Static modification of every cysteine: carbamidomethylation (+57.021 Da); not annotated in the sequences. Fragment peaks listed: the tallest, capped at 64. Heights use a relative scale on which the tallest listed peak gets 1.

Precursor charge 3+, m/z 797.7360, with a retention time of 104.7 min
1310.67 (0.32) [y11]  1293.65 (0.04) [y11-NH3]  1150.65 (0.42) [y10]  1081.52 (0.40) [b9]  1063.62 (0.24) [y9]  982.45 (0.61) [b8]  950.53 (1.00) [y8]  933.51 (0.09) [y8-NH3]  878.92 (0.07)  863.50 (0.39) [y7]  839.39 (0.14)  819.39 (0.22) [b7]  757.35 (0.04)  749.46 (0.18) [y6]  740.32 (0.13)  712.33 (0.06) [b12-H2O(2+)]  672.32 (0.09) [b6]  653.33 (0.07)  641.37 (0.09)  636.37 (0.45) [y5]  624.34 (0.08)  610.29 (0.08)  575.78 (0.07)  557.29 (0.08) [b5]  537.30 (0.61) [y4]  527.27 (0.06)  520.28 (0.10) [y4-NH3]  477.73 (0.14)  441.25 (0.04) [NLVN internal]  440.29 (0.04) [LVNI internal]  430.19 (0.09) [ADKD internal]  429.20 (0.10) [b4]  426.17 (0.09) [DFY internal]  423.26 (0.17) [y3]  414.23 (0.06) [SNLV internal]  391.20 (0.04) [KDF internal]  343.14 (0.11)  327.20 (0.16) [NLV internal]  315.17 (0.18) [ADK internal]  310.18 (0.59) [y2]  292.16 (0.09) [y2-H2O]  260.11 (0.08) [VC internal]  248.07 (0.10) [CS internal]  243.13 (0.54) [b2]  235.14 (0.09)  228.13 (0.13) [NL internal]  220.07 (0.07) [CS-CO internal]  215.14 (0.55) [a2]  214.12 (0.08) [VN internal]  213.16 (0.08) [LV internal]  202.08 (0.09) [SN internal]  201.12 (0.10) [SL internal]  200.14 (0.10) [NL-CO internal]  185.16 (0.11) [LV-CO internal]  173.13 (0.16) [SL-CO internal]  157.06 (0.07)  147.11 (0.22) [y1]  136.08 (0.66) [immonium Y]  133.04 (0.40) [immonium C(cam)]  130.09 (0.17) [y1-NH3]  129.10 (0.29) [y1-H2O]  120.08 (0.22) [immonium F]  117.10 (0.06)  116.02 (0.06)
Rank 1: LEADKDFYVCSLSNLVNIYK (confident, 99%)
Modified residues: only the fixed ones | Formula: C108H167N25O34S | Calculated monoisotopic mass: 2390.1828 Da | Precursor error: +1.4 ppm | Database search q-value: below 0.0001 | Source protein: Glutamate synthase [NADPH] large chain (gltB, P09831) | Precursor neutral mass: 2390.186 Da | Order not fixed by the main ion series: L1-E2, A3-D4

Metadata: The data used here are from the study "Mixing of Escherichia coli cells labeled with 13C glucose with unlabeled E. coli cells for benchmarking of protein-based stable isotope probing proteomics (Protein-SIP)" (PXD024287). The biological source of the sample is Escherichia coli. Conditions of this sample: strain: K-12; material: cell pellet; medium: M9 minimal medium with glucose. Protease: trypsin. The peptide ions were fragmented by HCD; the mass spectrometer was Q Exactive Plus.